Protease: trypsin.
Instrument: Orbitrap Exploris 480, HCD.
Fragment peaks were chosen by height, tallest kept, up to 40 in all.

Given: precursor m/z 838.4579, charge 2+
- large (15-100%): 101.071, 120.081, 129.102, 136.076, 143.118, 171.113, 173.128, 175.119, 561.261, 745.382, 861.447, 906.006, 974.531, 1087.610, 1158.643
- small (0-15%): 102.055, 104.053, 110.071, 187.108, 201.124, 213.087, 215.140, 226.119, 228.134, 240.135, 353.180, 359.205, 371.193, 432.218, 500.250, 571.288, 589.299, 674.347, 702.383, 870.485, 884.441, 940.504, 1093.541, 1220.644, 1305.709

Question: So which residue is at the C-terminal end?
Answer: R, arginine.

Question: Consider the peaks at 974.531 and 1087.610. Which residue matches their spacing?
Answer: Peak-to-peak difference 113.079; matches leucine or isoleucine (L/I), residue mass 113.084.

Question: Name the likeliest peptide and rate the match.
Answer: EIQFALLPYEIPSR
Conf.: 0.99

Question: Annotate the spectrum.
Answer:
101.071  Q immonium
102.055  a1
120.081  F immonium
136.076  Y immonium
175.119  y1
215.140  a2
353.180  b3-H2O
359.205  y3
371.193  b3
500.250  b4-H2O
571.288  b5-H2O
589.299  b5
702.383  b6
861.447  y7
974.531  y8
1087.610  y9
1158.643  y10
1305.709  y11

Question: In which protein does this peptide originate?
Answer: Putative PAS/PAC sensor protein (Amuc_1516, B2ULF0), residues 295 to 308.

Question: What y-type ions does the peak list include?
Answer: y1, y3, y7, y8, y9, y10 and y11.

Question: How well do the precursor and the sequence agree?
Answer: Calculated m/z 838.4563 implies an error of +1.9 ppm.

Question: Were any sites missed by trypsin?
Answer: It has none.